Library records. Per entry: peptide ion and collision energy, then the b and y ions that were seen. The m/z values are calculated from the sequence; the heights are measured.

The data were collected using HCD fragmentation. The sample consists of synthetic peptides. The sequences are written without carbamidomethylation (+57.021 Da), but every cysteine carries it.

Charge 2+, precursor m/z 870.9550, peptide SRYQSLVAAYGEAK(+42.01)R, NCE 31
1566.791 28 b14; 1497.770 53 y13; 1396.686 20 b13; 1334.706 23 y12; 1325.648 62 b12;
1206.648 59 y11; 1196.606 14 b11; 1139.584 25 b10; 1119.616 44 y10; 1006.532 77 y9;
976.521 38 b9; 907.463 100 y8; 905.484 26 b8; 836.426 50 y7; 834.447 33 b7;
827.439 6 y14++; 765.389 41 y6; 735.378 17 b6; 622.294 13 b5; 602.326 27 y5;
535.262 12 b4; 453.246 4 b8++; 416.262 62 y3; 407.204 16 b3; 345.224 5 y2;
244.140 33 b2; 175.119 86 y1

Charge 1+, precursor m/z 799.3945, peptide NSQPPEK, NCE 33
685.352 2 y6; 598.320 1 y5; 470.261 100 y4; 427.194 2 b4; 373.208 12 y3;
330.141 7 b3; 202.082 1 b2

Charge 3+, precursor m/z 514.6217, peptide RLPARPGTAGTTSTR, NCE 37
948.474 43 y10; 851.422 12 y9; 794.400 11 y8; 693.378 71 y14++; 684.373 15 b14++;
636.836 100 y13++; 633.849 23 b13++; 622.315 40 y6; 594.383 2 b5; 590.333 16 b12++;
588.310 5 y12++; 565.294 9 y5; 552.791 1 y11++; 539.809 11 b11++; 489.286 8 b10++;
474.741 11 y10++; 464.246 12 y4; 460.775 3 b9++; 438.282 18 b4; 374.732 3 b7++;
363.199 6 y3; 297.695 36 b5++; 276.167 5 y2; 270.192 19 b2; 184.126 2 b3++;
175.119 44 y1

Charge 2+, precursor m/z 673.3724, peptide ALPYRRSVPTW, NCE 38
1161.616 14 y9; 745.399 14 y6; 637.854 10 y10++; 601.346 10 b5; 581.312 81 y9++;
571.327 29 b10++; 520.804 10 b9++; 502.266 10 y4; 472.277 24 b8++; 422.743 52 b7++;
403.198 100 y3; 379.227 24 b6++; 306.145 76 y2; 205.097 52 y1; 185.128 48 b2

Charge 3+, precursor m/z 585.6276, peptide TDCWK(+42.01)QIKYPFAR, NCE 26
1192.684 1 y9; 1022.578 3 y8; 974.440 3 b7; 894.520 3 y7; 827.414 36 y12++;
781.436 5 y6; 769.900 100 y11++; 689.885 50 y10++; 653.341 13 y5; 596.846 29 y9++;
511.793 5 y8++; 490.277 21 y4; 391.221 5 y6++; 377.113 5 b3; 327.174 1 y5++;
245.642 1 y4++; 217.082 16 b2; 175.119 1 y1

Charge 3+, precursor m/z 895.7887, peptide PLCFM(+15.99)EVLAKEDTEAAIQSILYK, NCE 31
1679.885 21 y15; 1608.848 20 y14; 1480.753 51 y13; 1351.710 48 y12; 1334.648 6 b11;
1294.653 16 y22++; 1238.111 53 y21++; 1236.683 41 y11; 1158.096 37 y20++; 1135.636 41 y10;
1084.561 21 y19++; 1077.511 60 b9; 1075.511 19 b19++; 1011.044 15 y18++; 1006.593 64 y9;
1006.474 29 b8; 967.966 23 b17++; 946.522 19 y17++; 935.556 85 y8; 911.424 62 b16++;
896.988 17 y16++; 893.390 90 b7; 875.905 30 b15++; 864.519 59 y7; 804.928 47 y14++;
794.321 56 b6; 751.435 74 y6; 725.341 32 b12++; 667.828 23 b11++; 665.279 20 b5;
623.376 53 y5; 536.344 24 y4; 518.243 34 b4; 423.260 87 y3; 371.175 100 b3;
310.176 98 y2; 211.144 93 b2; 147.113 40 y1

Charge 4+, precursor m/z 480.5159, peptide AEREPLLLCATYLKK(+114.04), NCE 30
997.514 20 y7; 922.536 12 b8; 837.483 33 y6; 809.452 58 b7; 766.446 38 y5;
696.367 100 b6; 665.398 27 y4; 583.283 25 b5; 555.802 4 y8++; 502.335 21 y3;
499.260 17 y7++; 486.231 20 b4; 405.229 12 b7++; 389.251 26 y2; 370.871 3 y8+++;
357.188 3 b3; 348.687 18 b6++; 292.145 23 b5++; 261.156 13 y1; 243.619 4 b4++

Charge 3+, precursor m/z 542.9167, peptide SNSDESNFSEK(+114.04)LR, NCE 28
1223.601 3 y9; 1094.559 11 y8; 1007.527 13 y7; 893.484 31 y6; 881.327 2 b8;
770.355 3 y12++; 746.416 100 y5; 734.259 7 b7; 713.334 40 y11++; 669.818 12 y10++;
659.383 50 y4; 620.216 2 b6; 612.304 12 y9++; 547.783 19 y8++; 533.184 5 b5;
530.341 28 y3; 504.267 3 y7++; 447.246 12 y6++; 404.141 2 b4; 373.711 14 y5++;
289.114 7 b3; 288.203 21 y2; 265.674 3 y3++; 202.082 61 b2; 175.119 15 y1

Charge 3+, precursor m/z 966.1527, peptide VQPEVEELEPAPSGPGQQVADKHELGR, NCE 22
1335.162 100 y25++; 1222.114 8 y23++; 1172.580 19 y22++; 1108.059 12 y21++; 1053.510 19 b9;
1043.537 15 y20++; 986.995 31 y19++; 925.485 8 y8; 924.467 12 b8; 922.474 100 y18++;
838.429 15 y16++; 811.383 4 b7; 682.341 4 b6; 553.298 8 b5; 228.134 58 b2

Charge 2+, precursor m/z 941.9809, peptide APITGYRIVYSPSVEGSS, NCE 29
1714.865 2 y16; 1690.880 2 b16; 1633.858 7 b15; 1601.781 12 y15; 1504.816 28 b14;
1500.733 11 y14; 1443.711 3 y13; 1405.747 21 b13; 1280.648 5 y12; 1221.663 100 b11;
1134.631 80 b10; 1011.463 2 y10; 971.567 58 b9; 912.395 7 y9; 889.460 3 b17++;
872.499 15 b8; 845.944 10 b16++; 817.433 16 b15++; 759.415 14 b7; 752.912 8 b14++;
749.331 32 y8; 703.377 31 b13++; 662.299 71 y7; 659.861 7 b12++; 611.335 14 b11++;
603.314 3 b6; 567.819 6 b10++; 565.246 2 y6; 486.287 3 b9++; 478.214 8 y5;
440.250 5 b5; 383.229 15 b4; 379.146 20 y4; 282.181 15 b3; 250.103 5 y3;
193.082 17 y2; 169.097 33 b2; 106.050 4 y1

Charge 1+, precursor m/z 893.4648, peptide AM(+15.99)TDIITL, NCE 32
762.370 5 b7; 661.323 11 b6; 548.238 61 b5; 435.154 100 b4; 320.127 14 b3;
233.150 9 y2; 219.080 54 b2